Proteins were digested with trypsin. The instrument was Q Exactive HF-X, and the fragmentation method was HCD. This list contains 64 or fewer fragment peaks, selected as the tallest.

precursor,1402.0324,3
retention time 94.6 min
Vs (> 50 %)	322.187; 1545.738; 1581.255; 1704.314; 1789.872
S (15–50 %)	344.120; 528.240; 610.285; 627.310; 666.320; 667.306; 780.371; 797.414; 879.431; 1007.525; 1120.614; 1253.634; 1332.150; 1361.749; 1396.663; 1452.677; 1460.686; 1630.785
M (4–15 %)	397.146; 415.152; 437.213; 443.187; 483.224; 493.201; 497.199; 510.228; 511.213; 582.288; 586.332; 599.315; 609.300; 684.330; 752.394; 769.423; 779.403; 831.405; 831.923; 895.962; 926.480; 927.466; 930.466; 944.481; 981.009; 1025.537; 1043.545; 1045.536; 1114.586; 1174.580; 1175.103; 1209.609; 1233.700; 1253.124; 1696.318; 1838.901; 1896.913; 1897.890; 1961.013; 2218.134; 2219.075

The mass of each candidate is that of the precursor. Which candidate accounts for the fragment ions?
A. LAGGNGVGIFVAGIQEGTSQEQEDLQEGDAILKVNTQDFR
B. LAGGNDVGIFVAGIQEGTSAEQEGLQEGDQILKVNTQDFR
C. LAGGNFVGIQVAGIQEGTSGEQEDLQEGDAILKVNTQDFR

Answer: B
How many b and y ions does each candidate match? 11 for A, 32 for B and 10 for C.

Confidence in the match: 99%
Peak assignments: 322.19: y2, 1704.31: y31++, 1581.26: y29++, 1545.74: y28++, 780.37: y6, 1630.79: y30++, 879.43: y7, 1007.53: y8, 1361.75: y11, 667.31: b8-NH3, 1460.69: y26++, 528.24: b6, 610.29: b7-NH3, 1332.15: y24++, 1396.66: y25++, 1120.61: y9, 797.41: b9, 627.31: b7, 666.32: y5, 344.12: internal GGND, 1043.55: b11, 944.48: b10, 1838.90: y34++, 684.33: b8, 510.23: b6-H2O, 599.32: a7, 511.21: b6-NH3, 609.30: b7-H2O, 927.47: b10-NH3, 779.40: b9-H2O, 1961.01: y17, 981.01: y17++, 769.42: a9, 926.48: b10-H2O, 1114.59: b12, 1253.12: y22++, 1045.54: y18++, 1233.70: y10, 1209.61: y21++, 1025.54: b11-H2O, 437.21: y3, 831.92: y14++, 2218.13: y19, 895.96: y15++